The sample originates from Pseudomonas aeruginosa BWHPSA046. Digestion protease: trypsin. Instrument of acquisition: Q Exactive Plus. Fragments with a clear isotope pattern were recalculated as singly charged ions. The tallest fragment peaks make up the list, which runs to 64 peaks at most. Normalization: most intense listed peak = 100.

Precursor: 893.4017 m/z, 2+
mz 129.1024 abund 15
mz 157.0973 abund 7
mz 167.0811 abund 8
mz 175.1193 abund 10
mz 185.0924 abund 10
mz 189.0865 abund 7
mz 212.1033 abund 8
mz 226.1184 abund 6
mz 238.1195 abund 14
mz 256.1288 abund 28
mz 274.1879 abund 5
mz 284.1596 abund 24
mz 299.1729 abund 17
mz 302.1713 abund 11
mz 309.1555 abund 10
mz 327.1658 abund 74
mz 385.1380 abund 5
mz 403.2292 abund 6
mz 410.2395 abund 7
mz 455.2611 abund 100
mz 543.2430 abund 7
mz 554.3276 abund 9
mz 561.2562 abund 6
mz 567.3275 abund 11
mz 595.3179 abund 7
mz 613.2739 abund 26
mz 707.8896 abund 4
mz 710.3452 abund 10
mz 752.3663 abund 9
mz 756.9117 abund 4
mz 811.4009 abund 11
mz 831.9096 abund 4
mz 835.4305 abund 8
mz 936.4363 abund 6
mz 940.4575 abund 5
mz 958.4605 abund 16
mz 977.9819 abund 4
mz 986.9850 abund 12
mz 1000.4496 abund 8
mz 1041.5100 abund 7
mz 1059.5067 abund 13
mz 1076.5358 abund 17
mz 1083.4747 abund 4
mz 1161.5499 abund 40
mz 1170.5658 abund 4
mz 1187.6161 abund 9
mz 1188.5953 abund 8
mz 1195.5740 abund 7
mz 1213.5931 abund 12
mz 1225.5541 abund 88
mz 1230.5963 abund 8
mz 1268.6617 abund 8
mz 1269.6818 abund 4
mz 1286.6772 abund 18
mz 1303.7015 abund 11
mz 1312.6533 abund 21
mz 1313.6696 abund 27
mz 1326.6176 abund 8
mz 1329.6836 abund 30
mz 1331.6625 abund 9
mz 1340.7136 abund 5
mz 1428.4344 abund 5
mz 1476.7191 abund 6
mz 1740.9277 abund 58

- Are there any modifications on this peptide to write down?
  Yes, it has oxidation on M10.

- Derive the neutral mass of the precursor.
  By the relation M = (m/z − 1.00728) × 2, M is 1784.789 Da.

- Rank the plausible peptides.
  - VGSTDTPQTM[Oxidation]SFDEVR, 99%

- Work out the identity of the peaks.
  129.1024: a2, 157.0973: b2, 175.1193: y1, 226.1184: b3-H2O, 274.1879: y2, 327.1658: b4-H2O, 403.2292: y3, 543.2430: b6-H2O, 561.2562: b6, 613.2739: y10++, 752.3663: y6, 1000.4496: y8, 1161.5499: y10-CH4SO, 1225.5541: y10, 1326.6176: y11

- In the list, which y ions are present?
  y1, y2, y3, y6, y8, y10 and y11.